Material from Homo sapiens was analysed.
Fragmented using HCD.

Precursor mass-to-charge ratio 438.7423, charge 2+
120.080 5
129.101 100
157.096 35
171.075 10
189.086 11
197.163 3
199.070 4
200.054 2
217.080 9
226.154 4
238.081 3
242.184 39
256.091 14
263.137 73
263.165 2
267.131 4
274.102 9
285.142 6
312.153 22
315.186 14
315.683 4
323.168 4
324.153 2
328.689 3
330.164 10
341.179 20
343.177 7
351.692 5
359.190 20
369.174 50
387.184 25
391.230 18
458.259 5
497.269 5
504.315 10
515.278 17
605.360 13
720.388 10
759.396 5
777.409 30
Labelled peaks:
129.101: a2+
263.137: y2+
242.184: internal LK
157.096: b2+
777.409: y7+
387.184: internal GN[+0.9840]TL
312.153: internal N[+0.9840]TL-H2O
391.230: y3+
256.091: internal GN[+0.9840]T-H2O
605.360: y5+
189.086: internal N[+0.9840]T-CO
720.388: y6+
504.315: y4+
330.164: internal N[+0.9840]TL
274.102: internal GN[+0.9840]T
217.080: internal N[+0.9840]T
120.080: immonium F
351.692: y6-H2O++
458.259: internal N[+0.9840]TLK
759.396: y7-H2O+
226.154: internal KP
199.070: internal N[+0.9840]T-H2O
Best match: VGN[+0.9840]TLKPF (prob. 99%)
Modified residues: deamidation on N3; Mass error: -6.0 ppm; Intensity explained: 72%; Cleavages seen: 6 of 7; Source protein: Transmembrane domain-containing protein TMIGD3 (TMIGD3, P0DMS9)